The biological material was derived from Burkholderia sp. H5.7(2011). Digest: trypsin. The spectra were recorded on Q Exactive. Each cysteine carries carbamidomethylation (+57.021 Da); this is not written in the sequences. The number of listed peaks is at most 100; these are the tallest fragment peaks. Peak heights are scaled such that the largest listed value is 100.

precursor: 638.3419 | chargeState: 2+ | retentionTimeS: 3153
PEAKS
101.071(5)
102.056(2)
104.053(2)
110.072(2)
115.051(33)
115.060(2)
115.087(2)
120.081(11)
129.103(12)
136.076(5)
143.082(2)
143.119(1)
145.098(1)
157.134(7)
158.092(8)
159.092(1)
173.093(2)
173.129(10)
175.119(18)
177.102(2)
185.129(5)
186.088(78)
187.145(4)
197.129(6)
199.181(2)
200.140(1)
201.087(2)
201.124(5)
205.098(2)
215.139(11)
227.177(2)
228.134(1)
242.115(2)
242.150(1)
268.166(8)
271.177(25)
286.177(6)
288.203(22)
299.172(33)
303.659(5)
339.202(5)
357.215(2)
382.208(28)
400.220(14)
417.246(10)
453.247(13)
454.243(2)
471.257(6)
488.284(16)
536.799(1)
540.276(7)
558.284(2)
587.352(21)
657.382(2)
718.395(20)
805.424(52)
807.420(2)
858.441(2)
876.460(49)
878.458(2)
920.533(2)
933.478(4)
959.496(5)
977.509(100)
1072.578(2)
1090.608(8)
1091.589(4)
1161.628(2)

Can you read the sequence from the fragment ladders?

For the precursor at m/z 638.3419 in charge state 2+, the neutral mass is 1274.669 Da.

The y ions, taken from the C-terminus, build up from water plus a proton (19.018):
y1 175.119: +156.101 = R
y2 288.203: +113.084 = L/I
y3 417.246: +129.043 = E
y4 488.284: +71.038 = A
y5 587.352: +99.068 = V
y6 718.395: +131.043 = M
y7 805.424: +87.029 = S
y8 876.460: +71.036 = A
y9 977.509: +101.049 = T
y11 1161.628: +184.119 = possibly A + L/I (order not shown)
Beyond the last y ion, up to the whole peptide (MH+): 114.05 = a gap consistent with N, or G + G

In the b series, reading runs from the N-terminus and begins at a proton (1.007):
b? 115.051: +114.044 = a gap consistent with N, or G + G
b? 186.088: +71.037 = A
b? 299.172: +113.084 = L/I
b? 400.220: +101.048 = T
b? 471.257: +71.037 = A
b? 558.284: +87.027 = S

Sequence with mass gaps: <114.044>ALTASMVAELR. L stands for leucine or isoleucine, which have the same mass.

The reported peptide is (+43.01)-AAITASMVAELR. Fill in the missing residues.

114.044 = (+43.01)-A (calculated 114.043)
Calculated mass 1274.665 Da; observed 1274.669 Da.

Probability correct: 90%
Ions assigned: imm. E 102.06 | imm. M 104.05 | b1 115.05 | TA-CO internal 145.10 | AI-CO internal 157.13 | a2 158.09 | TA internal 173.09 | y1 175.12 | AI internal 185.13 | b2 186.09 | IT-CO internal 187.15 | IT-H2O internal 197.13 | AE internal 201.09 | IT internal 215.14 | AIT-H2O internal 268.17 | a3 271.18 | AIT internal 286.18 | y2 288.20 | b3 299.17 | AITA internal 357.22 | b4-H2O 382.21 | b4 400.22 | y3 417.25 | b5-H2O 453.25 | b5 471.26 | y4 488.28 | y10-H2O^2+ 536.80 | b6-H2O 540.28 | b6 558.28 | y5 587.35 | y6 718.40 | y7 805.42 | y8 876.46 | y9-H2O 959.50 | y9 977.51 | y10-H2O 1072.58 | y11 1161.63